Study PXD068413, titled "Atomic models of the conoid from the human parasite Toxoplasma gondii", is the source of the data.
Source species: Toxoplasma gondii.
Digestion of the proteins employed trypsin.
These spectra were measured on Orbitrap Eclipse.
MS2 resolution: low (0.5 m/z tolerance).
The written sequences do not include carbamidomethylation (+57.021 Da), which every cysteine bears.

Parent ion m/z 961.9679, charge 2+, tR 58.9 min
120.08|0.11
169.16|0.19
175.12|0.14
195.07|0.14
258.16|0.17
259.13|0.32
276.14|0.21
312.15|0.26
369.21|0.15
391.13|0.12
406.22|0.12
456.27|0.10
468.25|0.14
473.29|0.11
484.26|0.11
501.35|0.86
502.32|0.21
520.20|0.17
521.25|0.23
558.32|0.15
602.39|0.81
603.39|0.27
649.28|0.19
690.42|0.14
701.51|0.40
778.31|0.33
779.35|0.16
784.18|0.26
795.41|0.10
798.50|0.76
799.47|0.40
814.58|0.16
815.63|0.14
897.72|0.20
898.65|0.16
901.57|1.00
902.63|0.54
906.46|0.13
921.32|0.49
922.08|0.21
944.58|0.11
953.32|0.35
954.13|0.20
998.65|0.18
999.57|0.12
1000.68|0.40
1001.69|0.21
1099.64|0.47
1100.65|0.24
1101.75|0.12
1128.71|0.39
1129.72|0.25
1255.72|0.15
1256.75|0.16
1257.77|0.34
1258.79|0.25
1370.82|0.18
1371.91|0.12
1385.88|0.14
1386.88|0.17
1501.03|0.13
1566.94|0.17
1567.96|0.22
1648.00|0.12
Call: QM(ox)FDQEQVSLVTPAASR
Confidence: high
Modifications: oxidation on M2
Chemical formula: C81H131N23O29S
Calculated monoisotopic mass: 1921.9204 Da
Precursor error: +0.5 ppm
Share of listed intensity explained: 57%
Bonds covered: 11 of 16
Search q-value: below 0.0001
Observed mass: 1921.921 Da
Residues whose order the peaks leave open: Q1-M2, F3-D4, P13-S16
Labelled peaks:
m/z 120.08: immonium F
m/z 175.12: y1
m/z 258.16: b2-H2O
m/z 259.13: b2-NH3
m/z 276.14: b2
m/z 406.22: b3-NH3
m/z 484.26: y5-NH3
m/z 501.35: y5
m/z 502.32: y5 M+1
m/z 520.20: b4-H2O
m/z 521.25: b4-NH3
m/z 602.39: y6
m/z 603.39: y6 M+1
m/z 649.28: b5-NH3
m/z 701.51: y7
m/z 778.31: b6-NH3
m/z 779.35: b6-NH3 M+1
m/z 795.41: b6
m/z 814.58: y8
m/z 901.57: y9
m/z 902.63: y9 M+1
m/z 906.46: b7-NH3
m/z 953.32: parent-H2O 2+
m/z 1000.68: y10
m/z 1001.69: y10 M+1
m/z 1128.71: y11
m/z 1129.72: y11 M+1
m/z 1257.77: y12
m/z 1258.79: y12 M+1
m/z 1385.88: y13
m/z 1648.00: y15